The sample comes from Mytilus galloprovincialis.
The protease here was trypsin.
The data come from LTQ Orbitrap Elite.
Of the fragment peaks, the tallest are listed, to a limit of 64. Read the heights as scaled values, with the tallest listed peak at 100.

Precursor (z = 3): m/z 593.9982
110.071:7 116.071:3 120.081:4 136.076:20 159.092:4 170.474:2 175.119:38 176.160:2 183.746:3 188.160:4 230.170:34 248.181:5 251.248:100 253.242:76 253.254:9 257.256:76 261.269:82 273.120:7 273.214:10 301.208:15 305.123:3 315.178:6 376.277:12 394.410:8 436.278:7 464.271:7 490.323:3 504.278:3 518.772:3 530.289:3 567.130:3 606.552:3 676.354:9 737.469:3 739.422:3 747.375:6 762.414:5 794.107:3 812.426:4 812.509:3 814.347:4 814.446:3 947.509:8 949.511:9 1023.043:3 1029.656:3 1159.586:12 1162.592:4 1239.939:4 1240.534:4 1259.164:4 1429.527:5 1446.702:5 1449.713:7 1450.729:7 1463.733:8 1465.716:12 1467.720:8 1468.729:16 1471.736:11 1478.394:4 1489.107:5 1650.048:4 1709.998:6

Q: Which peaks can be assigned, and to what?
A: 175.12 y1; 504.28 y4; 747.38 y6; 301.21 b1; 464.27 b2; 676.35 b4; 273.12 y2-NH3; 273.21 a1; 436.28 a2; 136.08 imm. Y; 159.09 imm. W; 230.17 intact tag

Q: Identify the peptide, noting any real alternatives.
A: [TMT6plex]-AYPDK[TMT6plex]GWTLDR
Match probability: 99%

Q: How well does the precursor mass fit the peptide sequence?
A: Calculated m/z: 593.9980; error: +0.4 ppm.